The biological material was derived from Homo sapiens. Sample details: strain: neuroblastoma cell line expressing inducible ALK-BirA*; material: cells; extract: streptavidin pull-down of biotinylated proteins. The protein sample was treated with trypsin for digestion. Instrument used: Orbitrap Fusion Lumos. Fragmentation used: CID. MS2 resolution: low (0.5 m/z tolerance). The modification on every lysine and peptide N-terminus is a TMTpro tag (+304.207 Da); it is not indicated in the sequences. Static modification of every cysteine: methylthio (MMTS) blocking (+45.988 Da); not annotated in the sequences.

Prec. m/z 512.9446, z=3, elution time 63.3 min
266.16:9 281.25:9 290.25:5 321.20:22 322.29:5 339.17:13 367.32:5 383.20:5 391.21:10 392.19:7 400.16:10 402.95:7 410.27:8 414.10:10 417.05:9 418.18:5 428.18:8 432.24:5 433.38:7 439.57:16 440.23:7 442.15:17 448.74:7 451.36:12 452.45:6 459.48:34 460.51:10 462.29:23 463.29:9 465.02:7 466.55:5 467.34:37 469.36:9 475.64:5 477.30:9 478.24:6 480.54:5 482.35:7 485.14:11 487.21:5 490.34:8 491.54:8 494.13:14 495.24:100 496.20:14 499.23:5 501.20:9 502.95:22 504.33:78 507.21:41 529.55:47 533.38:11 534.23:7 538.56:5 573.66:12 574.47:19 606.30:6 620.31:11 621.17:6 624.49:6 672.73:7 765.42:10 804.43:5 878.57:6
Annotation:
290.25  y2 +DR
391.21  y3 +T
462.29  y4 +A
533.38  y5 +A
620.31  y6 +S
367.32  y7++ +L
804.43  b4
459.48  b5++ +L
502.95  b6++ +S
538.56  b7++ +A
624.49  b9++ +AT
529.55  b7-H2O++
507.21  precursor-H2O+++
463.29  y4 isotope
Putative peptide: LQEELSAATDR - 99%
Modified residues: only the fixed ones | Molecular formula: C58[13C]7H110N16[15N]2O24 | Calculated mass: 1535.8116 Da | Explained intensity: 27% | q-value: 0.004 | From protein: RUN and FYVE domain-containing protein 1 (RUFY1, Q96T51) | Residues: 339-349 | Species: Homo sapiens | Observed mass: 1535.812 Da | Residues the ladder does not order: L1-E4, D10-R11